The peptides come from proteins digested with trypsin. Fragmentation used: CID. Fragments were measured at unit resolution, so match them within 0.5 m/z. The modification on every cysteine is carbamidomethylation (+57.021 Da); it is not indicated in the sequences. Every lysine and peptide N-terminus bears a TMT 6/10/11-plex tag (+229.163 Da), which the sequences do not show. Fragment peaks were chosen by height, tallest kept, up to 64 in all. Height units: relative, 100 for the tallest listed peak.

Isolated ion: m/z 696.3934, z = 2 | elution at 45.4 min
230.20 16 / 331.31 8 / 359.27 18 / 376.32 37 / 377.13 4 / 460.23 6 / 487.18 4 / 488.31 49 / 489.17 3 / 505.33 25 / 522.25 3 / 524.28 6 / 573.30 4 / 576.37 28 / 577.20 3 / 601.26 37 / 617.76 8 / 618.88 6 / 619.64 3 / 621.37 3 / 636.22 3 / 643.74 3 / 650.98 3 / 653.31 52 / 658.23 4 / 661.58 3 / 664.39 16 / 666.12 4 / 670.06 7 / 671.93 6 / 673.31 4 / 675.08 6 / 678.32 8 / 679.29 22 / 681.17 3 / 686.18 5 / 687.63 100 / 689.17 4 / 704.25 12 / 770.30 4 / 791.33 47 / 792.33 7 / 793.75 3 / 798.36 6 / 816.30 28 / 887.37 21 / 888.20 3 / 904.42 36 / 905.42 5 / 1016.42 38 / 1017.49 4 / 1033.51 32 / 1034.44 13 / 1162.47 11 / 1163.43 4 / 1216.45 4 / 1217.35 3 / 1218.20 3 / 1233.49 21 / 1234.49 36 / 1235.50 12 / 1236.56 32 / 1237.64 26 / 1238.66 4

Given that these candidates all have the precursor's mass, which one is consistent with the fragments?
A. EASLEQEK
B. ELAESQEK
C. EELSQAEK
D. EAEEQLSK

Option C: EELSQAEK. Matched b and y ions by option: 6 for A, 7 for B, 13 for C and 7 for D.

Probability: 99%
Explained peaks: 376.32 = y1 +K; 505.33 = y2 +E; 576.37 = y3 +A; 704.25 = y4 +Q; 791.33 = y5 +S; 904.42 = y6 +L; 1033.51 = y7 +E; 359.27 = b1 +E; 488.31 = b2 +E; 601.26 = b3 +L; 816.30 = b5 +SQ; 887.37 = b6 +A; 1016.42 = b7 +E; 487.18 = y2-18; 798.36 = b5-18; 331.31 = a1; 460.23 = a2; 573.30 = a3; 687.63 = prec-18^2; 377.13 = y1 M+1; 489.17 = b2 M+1; 577.20 = y3 M+1; 792.33 = y5 M+1; 888.20 = b6 M+1; 905.42 = y6 M+1; 1017.49 = b7 M+1; 1034.44 = y7 M+1